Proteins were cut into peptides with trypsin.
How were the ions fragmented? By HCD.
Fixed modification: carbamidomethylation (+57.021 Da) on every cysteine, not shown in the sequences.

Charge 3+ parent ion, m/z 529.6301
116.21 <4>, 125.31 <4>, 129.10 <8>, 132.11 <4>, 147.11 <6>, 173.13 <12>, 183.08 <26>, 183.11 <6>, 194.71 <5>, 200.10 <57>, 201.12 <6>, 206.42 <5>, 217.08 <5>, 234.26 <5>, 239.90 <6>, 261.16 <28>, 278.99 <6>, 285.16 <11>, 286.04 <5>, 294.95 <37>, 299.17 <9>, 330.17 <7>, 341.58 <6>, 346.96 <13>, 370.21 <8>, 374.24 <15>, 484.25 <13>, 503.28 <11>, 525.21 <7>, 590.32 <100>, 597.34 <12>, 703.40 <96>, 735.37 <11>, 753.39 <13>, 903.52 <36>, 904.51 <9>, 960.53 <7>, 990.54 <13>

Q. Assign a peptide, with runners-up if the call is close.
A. AQVANLSSLLSELNK
Confidence: high, 99%

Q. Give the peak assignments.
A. 147.11 = y_1 +K | 261.16 = y_2 +N | 374.24 = y_3 +L | 503.28 = y_4 +E | 590.32 = y_5 +S | 703.40 = y_6 +L | 903.52 = y_8 +SL | 990.54 = y_9 +S | 200.10 = b_2 +AQ | 299.17 = b_3 +V | 370.21 = b_4 +A | 484.25 = b_5 +N | 597.34 = b_6 +L | 129.10 = y_1-H2O | 183.08 = b_2-NH3 | 753.39 = b_8-H2O | 173.13 = internal-LS-CO | 183.11 = internal-LS-H2O | 201.12 = internal-LS | 217.08 = internal-SE | 285.16 = internal-VAN | 330.17 = internal-LSE

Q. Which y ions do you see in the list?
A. y1, y2, y3, y4, y5, y6, y8 and y9.

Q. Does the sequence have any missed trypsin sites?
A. Count: 0.

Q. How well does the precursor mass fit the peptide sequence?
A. The expected m/z is 529.6298, making the error +0.6 ppm.

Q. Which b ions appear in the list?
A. b2, b3, b4, b5 and b6.